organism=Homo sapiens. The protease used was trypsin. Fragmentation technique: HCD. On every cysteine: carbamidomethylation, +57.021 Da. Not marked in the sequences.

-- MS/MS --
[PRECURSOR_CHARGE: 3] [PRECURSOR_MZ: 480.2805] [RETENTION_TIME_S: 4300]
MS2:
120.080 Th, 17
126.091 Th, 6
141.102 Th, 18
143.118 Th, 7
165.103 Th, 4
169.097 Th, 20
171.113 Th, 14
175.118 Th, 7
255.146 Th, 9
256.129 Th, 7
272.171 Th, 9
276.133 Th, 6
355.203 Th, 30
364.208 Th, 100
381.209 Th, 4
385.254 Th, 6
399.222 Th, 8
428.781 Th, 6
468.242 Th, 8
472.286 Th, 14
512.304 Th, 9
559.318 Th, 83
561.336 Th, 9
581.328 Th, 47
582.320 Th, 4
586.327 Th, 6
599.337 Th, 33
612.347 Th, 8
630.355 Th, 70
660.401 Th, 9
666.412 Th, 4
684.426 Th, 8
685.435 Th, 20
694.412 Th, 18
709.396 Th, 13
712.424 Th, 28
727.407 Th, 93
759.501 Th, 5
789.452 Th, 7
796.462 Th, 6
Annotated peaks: y1 +R 175.118, y2 +P 272.171, y3 +L 385.254, y4 +S 472.286, y5 +S 559.318, y6 +A 630.355, y7 +P 727.407, y7++ 364.208, b1 +[Acetyl]-K 171.113, b3 +VE 399.222, b4 +I 512.304, b5 +S 599.337, b6 +I 712.424, y2-NH3 255.146, y6-H2O 612.347, y7-H2O 709.396, y7-H2O++ 355.203, b3-H2O 381.209, b5-H2O 581.328, b6-H2O 694.412, a1 143.118, a6 684.426, internal PA-CO 141.102, internal PA 169.097, internal PAS 256.129
Rank 1: [Acetyl]-KVEISIPASSLPR, firm
Calculated monoisotopic mass: 1437.8191 Da; Matched intensity: 85%; Bond coverage: 11 of 12; Source protein: Butyrophilin subfamily 1 member A1 (BTN1A1, Q13410); Residues: 230-242; Organism: Homo sapiens; Measured neutral mass: 1437.820 Da